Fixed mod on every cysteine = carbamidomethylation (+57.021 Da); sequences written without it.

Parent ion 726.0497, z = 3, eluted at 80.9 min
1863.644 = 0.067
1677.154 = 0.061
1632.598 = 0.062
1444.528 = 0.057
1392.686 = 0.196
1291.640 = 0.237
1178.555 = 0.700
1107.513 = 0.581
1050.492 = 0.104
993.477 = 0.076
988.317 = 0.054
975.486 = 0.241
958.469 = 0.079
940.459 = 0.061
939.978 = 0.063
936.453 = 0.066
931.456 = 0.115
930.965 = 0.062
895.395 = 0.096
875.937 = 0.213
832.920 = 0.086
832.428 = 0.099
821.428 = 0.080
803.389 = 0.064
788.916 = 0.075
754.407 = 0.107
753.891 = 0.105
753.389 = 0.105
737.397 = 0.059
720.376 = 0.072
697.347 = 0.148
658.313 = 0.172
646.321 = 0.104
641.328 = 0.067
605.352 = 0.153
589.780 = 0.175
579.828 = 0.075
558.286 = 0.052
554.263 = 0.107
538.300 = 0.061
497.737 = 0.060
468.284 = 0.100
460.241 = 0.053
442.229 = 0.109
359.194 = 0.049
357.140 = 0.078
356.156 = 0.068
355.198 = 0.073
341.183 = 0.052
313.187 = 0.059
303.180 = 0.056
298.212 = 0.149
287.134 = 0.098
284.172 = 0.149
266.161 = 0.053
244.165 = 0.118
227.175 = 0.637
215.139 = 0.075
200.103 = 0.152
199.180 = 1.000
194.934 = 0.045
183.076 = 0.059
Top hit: LLAQSSALTIAGGGDTDHAIHK
ID confidence: 0.99
Formula: C93H154N28O32
Theoretical neutral mass: 2175.1284 Da
Mass error: -0.5 ppm
Cleavages seen: 17 of 21
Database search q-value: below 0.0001
Protein's organism: Aquifex aeolicus
Residues the ladder does not order: H18-I20, H21-K22
Interpreted peaks: 284.172 is y2; 605.352 is y5; 303.180 is y5^2; 720.376 is y6; 821.428 is y7; 936.453 is y8; 993.477 is y9; 1050.492 is y10; 1107.513 is y11; 554.263 is y11^2; 1178.555 is y12; 589.780 is y12^2; 1291.640 is y13; 646.321 is y13^2; 1392.686 is y14; 753.389 is y15^2; 788.916 is y16^2; 832.428 is y17^2; 875.937 is y18^2; 939.978 is y19^2; 975.486 is y20^2; 227.175 is b2; 298.212 is b3; 266.161 is y2-18; 930.965 is y19-18^2; 931.456 is y19-17^2; 199.180 is a2; 200.103 is internal AQ; 215.139 is internal LT; 287.134 is internal AQS; 313.187 is internal LAQ; 359.194 is internal SSAL; 753.891 is y15^2+i

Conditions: organism=Aquifex aeolicus. Sample conditions: strain: VF5; material: cells; medium: SME mineral medium with H2/CO2 and thiosulfate; time: late exponential phase; extract: soluble fraction. Protein cleavage by trypsin. Spectra were recorded on Q Exactive using HCD fragmentation.